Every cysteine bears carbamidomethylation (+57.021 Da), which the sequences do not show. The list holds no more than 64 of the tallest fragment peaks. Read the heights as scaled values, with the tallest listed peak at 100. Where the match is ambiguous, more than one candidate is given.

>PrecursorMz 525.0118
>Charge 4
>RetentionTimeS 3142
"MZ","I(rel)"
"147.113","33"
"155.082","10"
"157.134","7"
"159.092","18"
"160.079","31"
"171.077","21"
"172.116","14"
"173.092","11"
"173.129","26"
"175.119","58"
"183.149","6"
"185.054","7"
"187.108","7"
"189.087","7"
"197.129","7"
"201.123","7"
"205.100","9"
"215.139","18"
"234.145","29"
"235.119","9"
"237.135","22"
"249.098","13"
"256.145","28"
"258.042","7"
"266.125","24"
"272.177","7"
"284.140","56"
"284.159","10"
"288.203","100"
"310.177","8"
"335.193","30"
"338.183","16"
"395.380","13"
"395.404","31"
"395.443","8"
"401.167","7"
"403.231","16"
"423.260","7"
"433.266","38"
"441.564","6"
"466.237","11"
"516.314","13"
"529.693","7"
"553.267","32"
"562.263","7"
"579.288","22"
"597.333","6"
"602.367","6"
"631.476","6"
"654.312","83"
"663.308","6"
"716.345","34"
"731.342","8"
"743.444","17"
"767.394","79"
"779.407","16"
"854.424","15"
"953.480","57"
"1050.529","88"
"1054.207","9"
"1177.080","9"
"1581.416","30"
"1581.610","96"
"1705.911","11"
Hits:
1. MTVHQALEHPWITSMTSK	99%
Mods: none
Formula: C92H145N25O27S2
Calculated mass: 2096.0183 Da
Precursor mass error: -0.1 ppm
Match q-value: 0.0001
Protein: Titin (A0A5K4F423)
Organism: Schistosoma mansoni
Residues whose order the peaks leave open: M1-H4, Q5-H9
Peak identities: y9+ = 1050.529; y6+ = 654.312; y7+ = 767.394; y8+ = 953.480; PWITSM internal = 716.345; y1+ = 147.113; y5+ = 553.267; y3+ = 335.193; y2+ = 234.145; y3-H2O++ = 159.092; TVH internal = 338.183; y4+ = 466.237; b4++ = 235.119; a2+ = 205.100

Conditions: Sample from Schistosoma mansoni. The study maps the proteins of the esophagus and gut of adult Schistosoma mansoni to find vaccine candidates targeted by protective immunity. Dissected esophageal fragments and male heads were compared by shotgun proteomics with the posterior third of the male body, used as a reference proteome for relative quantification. Digestion protease: trypsin.